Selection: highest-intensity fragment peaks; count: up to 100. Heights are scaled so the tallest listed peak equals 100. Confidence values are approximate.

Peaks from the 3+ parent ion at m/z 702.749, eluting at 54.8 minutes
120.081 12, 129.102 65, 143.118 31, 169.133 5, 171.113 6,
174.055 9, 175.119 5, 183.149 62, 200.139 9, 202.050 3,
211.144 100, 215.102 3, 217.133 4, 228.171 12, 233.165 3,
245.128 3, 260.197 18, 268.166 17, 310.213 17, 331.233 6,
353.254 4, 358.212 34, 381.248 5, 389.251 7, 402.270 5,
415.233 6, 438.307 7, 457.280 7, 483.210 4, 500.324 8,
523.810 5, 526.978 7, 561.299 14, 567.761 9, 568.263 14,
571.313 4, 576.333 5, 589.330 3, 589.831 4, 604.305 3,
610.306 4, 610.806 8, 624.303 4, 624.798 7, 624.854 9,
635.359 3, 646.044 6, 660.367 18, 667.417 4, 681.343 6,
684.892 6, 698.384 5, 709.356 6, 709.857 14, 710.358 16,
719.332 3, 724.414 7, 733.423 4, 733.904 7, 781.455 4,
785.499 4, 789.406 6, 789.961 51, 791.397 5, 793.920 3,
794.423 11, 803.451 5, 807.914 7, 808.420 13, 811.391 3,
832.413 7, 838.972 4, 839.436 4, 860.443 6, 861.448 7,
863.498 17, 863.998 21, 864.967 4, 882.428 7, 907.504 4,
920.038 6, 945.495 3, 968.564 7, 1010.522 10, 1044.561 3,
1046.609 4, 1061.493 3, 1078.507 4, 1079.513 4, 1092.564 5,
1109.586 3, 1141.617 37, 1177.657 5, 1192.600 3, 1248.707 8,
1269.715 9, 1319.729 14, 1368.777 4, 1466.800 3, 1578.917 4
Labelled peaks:
m/z 120.081: imm(F)
m/z 143.118: a2
m/z 171.113: b2
m/z 260.197: y2
m/z 268.166: b3
m/z 310.213: int. PLV
m/z 331.233: y3
m/z 353.254: a4
m/z 358.212: int. PLF
m/z 381.248: b4
m/z 402.270: y4
m/z 438.307: int. PLVK
m/z 457.280: int. FPLV
m/z 571.313: y10++
m/z 635.359: y11++
m/z 646.044: y17+++
m/z 667.417: int. PLFPLV
m/z 684.892: y12++
m/z 781.455: y14-NH3++
m/z 789.961: y14++
m/z 794.423: y7
m/z 863.498: y15++
m/z 863.998: y15++ isotope
m/z 907.504: y8
m/z 920.038: y16++
m/z 968.564: y17++
m/z 1044.561: y9
m/z 1141.617: y10
m/z 1269.715: y11
m/z 1368.777: y12
m/z 1578.917: y14
Sequence: GLPLFPLVKPHINFMAAKL (0.99)
PTMs: none; Formula: C103H164N24O21S; Monoisotopic mass: 2105.2224 Da; Taxon: Homo sapiens

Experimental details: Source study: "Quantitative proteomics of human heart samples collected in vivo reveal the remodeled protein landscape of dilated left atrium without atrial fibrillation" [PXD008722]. The analysed material came from Homo sapiens. Sample conditions: material: right atrium biopsy; clinical group: mitral valve regurgitation; fraction: 8. Digestion was done with trypsin. Fragment spectra were generated by HCD and measured on Q Exactive.